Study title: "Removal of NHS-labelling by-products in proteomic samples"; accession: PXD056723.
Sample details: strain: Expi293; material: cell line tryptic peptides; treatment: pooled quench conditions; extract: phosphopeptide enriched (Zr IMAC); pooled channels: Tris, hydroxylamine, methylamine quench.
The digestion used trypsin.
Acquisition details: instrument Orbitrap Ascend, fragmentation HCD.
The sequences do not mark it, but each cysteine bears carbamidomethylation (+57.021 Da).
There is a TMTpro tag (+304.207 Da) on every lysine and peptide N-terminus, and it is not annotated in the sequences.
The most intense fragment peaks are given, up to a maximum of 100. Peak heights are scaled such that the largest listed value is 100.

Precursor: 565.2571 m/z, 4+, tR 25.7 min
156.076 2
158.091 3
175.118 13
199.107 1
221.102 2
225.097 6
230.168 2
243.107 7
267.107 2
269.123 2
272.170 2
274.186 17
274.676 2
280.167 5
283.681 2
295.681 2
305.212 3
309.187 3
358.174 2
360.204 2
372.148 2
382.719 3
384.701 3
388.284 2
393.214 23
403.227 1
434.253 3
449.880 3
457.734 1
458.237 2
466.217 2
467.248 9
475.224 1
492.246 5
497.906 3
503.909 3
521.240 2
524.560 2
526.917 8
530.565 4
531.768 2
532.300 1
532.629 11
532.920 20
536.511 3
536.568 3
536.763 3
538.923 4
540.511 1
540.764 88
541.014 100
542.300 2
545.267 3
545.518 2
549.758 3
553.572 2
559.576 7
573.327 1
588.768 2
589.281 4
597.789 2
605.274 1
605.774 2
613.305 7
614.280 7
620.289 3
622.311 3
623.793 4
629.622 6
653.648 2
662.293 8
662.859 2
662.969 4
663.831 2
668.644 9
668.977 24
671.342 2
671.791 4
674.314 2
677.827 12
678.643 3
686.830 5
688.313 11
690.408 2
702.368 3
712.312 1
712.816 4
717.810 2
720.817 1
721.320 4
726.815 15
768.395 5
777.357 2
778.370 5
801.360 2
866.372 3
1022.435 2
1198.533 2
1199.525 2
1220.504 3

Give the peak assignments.
y1+ +R (175.118); y2+ +V (274.186); y3+ +E (403.227); y4++ +R (280.167); y6++ +PE (393.214); y7++ +E (457.734); b1+ +E (434.253); b2++ +R (295.681); b3++ +E (360.204); b5++ +VD (467.248); b6++ +E (531.768); b7++ +D (589.281); y1-NH3+ (158.091); y4-NH3+ (542.300); y5-NH3+ (671.342); y6-NH3+ (768.395); y6-NH3++ (384.701); y8-H3PO4++ (492.246); y9-H3PO4++ (549.758); y10-H3PO4++ (614.280); y11-H3PO4++ (671.791); y12-H3PO4++ (721.320); b2-NH3+ (573.327); b3-NH3+ (702.368); b8-H3PO4++ (623.793); b9-H3PO4++ (688.313); b11-H3PO4++ (801.360); p-H3PO4++++ (540.764); cleaved tag (305.212); y7++ isotope (458.237); p-H3PO4++++ isotope (541.014)

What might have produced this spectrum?
EREVDEDS(ph)EPEREVR [high]